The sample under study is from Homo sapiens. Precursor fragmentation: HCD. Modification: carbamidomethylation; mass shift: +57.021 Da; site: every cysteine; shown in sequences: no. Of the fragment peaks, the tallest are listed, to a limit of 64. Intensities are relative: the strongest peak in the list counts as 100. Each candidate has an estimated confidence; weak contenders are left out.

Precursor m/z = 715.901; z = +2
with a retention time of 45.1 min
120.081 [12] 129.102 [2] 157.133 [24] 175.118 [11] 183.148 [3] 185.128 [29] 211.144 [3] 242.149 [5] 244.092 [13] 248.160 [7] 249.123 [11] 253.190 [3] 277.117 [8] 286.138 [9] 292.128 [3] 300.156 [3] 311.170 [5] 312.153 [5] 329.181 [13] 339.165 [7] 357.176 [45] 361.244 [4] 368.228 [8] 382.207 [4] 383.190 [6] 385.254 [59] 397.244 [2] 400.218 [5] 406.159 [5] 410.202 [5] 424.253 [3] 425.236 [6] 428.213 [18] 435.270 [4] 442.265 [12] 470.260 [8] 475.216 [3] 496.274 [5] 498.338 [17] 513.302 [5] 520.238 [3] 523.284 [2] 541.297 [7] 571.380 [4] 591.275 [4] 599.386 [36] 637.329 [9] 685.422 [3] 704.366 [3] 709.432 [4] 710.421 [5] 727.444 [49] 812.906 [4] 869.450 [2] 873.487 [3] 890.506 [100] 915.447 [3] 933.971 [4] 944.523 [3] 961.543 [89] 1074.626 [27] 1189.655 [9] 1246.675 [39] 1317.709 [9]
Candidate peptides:
  LAGDLAYQTLPLR (almost certain)
Calculated monoisotopic mass: 1429.7929 Da
Matched intensity: 81%
Bond coverage: 11 of 12
Source protein: Lck-interacting transmembrane adapter 1 (LIME1, Q9H400)
Protein positions: 229-241
Protein's organism: Homo sapiens
Peak assignments:
ion	m/z
a2	157.13
y1	175.12
int. LP-28	183.15
b2	185.13
int. LP	211.14
b3	242.15
int. AGD	244.09
int. GDL	286.14
int. YQ	292.13
int. DLA	300.16
a4	329.18
b4-18	339.17
b4	357.18
y3-17	368.23
y3	385.25
a5	442.27
b5	470.26
y4	498.34
a6	513.30
b6-18	523.28
b6	541.30
y5	599.39
b7	704.37
y6-18	709.43
y6-17	710.42
y6	727.44
y7-17	873.49
y7	890.51
b9-18	915.45
y8-17	944.52
y8	961.54
y9	1074.63
y10	1189.66
y11	1246.68
y12	1317.71